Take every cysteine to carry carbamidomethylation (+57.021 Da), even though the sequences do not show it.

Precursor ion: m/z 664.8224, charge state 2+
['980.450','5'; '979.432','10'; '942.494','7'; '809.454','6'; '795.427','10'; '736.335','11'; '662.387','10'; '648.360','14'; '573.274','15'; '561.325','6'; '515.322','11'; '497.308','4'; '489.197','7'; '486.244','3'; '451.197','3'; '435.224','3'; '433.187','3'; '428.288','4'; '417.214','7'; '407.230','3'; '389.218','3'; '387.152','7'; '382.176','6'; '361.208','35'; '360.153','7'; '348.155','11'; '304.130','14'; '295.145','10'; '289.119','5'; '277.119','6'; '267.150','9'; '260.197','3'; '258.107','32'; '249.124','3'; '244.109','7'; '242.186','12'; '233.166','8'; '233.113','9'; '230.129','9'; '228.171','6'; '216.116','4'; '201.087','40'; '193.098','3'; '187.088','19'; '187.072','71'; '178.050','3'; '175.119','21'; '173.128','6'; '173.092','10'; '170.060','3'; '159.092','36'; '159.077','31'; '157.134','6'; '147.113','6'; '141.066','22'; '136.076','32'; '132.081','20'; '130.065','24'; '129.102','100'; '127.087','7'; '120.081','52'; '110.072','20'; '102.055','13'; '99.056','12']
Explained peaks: y2 = 233.113; y3 = 361.208; y5 = 561.325; y6 = 648.360; y7 = 795.427; y8 = 942.494; b2 = 187.072; b3 = 258.107; b4 = 387.152; a2 = 159.077; AEF internal = 348.155; FFS internal = 382.176; SIKV internal = 428.288; FSSI internal = 435.224; imm E = 102.055; imm F = 120.081
Candidate: GEAEFFSSIKVD (99%)
PTMs: none | Chemical formula: C60H89N13O21 | Calculated monoisotopic mass: 1327.6296 Da | Mass error: +0.5 ppm | Explained intensity: 35% | From protein: Uncharacterized protein (DPMN_158039, A0A9D4IPF3) | Residues: 113-124

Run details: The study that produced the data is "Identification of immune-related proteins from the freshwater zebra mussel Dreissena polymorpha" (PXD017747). This sample is of Dreissena polymorpha origin. The protein sample was treated with trypsin for digestion. MS/MS acquired on Q Exactive HF.